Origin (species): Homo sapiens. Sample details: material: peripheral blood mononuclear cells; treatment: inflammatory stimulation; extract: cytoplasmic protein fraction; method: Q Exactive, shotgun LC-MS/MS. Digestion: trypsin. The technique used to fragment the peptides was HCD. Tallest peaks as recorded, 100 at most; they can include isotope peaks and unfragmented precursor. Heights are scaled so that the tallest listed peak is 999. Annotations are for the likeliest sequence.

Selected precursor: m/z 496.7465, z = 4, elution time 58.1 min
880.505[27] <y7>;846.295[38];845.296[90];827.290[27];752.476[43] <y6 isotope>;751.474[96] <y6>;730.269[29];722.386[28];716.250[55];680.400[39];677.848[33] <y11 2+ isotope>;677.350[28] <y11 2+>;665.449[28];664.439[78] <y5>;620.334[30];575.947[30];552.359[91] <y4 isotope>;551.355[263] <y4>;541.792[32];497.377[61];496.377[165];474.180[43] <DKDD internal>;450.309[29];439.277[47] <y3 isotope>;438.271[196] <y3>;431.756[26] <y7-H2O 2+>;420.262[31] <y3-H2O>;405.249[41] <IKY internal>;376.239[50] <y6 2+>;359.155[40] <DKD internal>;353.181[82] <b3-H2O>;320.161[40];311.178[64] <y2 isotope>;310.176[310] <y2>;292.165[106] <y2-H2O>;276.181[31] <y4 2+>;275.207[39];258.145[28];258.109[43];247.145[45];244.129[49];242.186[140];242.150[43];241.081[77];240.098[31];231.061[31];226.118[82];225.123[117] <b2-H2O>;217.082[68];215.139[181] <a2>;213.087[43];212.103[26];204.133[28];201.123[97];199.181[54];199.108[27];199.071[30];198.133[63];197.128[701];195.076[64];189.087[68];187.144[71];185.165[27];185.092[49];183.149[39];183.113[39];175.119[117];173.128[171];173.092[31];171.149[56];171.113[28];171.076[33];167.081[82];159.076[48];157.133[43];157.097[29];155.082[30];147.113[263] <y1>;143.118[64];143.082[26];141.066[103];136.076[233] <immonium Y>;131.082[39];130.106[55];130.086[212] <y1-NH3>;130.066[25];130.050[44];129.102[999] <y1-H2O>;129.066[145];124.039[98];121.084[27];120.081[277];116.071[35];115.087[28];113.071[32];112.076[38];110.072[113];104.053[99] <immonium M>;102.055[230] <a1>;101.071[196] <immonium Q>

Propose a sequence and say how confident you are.
ELQEMDKDDESLIKYK
Estimated confidence: 0.99
Next best: nothing close